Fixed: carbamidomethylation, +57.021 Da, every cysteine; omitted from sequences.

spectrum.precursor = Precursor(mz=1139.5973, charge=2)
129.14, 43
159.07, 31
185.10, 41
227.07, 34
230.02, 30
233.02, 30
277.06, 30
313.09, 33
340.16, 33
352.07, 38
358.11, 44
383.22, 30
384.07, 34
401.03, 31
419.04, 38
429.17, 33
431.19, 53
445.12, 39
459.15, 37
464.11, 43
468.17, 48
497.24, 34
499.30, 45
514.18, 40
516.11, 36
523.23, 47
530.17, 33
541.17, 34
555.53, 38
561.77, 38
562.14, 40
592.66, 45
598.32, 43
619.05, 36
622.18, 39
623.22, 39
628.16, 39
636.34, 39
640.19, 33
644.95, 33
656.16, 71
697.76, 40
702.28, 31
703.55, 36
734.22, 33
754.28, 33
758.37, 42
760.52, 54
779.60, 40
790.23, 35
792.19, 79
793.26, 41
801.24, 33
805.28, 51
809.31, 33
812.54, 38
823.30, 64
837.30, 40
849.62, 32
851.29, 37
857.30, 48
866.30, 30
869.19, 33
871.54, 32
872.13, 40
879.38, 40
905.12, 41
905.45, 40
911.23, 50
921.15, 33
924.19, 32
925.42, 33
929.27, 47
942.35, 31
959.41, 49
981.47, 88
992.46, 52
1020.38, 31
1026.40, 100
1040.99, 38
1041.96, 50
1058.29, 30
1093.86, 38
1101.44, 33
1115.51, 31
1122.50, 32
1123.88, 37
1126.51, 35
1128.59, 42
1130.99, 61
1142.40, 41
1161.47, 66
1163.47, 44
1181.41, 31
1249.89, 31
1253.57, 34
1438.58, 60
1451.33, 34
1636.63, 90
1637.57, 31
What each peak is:
mz,ion
468.17,y4
640.19,y6
929.27,y9
1026.40,y10
523.23,b5
879.38,b9
992.46,b10
Possible peptides:
1) HLSNAGAEVLFIPAAFTAYTGK (0.90)
Mass error: +0.3 ppm
Cleavages seen: 7 of 21
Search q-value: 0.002
Protein's organism: Trichodesmium erythraeum
Neutral mass: 2277.180 Da
Residues whose order the peaks leave open: H1-A5, G6-V9, F11-I12, A14-F16, T17-A18, Y19-K22

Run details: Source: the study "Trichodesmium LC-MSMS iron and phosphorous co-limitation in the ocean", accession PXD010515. Derived from Trichodesmium erythraeum IMS101. The sample: strain: IMS101. The digestion used trypsin. Instrument of acquisition: Orbitrap Fusion. Expect fragment mass errors of up to 0.5 m/z.